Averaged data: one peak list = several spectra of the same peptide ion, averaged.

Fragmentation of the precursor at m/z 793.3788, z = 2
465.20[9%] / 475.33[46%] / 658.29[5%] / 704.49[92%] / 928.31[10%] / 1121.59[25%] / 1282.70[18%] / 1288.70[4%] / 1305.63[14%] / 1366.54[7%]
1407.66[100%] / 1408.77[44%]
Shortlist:
  [iTRAQ8plex]-GILAMDESNATC[Carbamidomethyl] (confidence 90%)
Calculated mass: 1584.7430 Da | From protein: Fructose-bisphosphate aldolase 2, chloroplastic (FBA2, Q944G9) | Residues: 68-79 | Taxon: Arabidopsis thaliana | Residues whose order the peaks leave open: G1-I2, L3-S8, N9-T11
Annotation: 465.20 (y_4), 475.33 (b_2), 1121.59 (b_8), 1288.70 (b_10-H2O), 1407.66 (b_11), 1408.77 (b_11 M+1)

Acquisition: Species sampled: Arabidopsis thaliana. Acquired with CID fragmentation. Fragment tolerance: 0.5 m/z.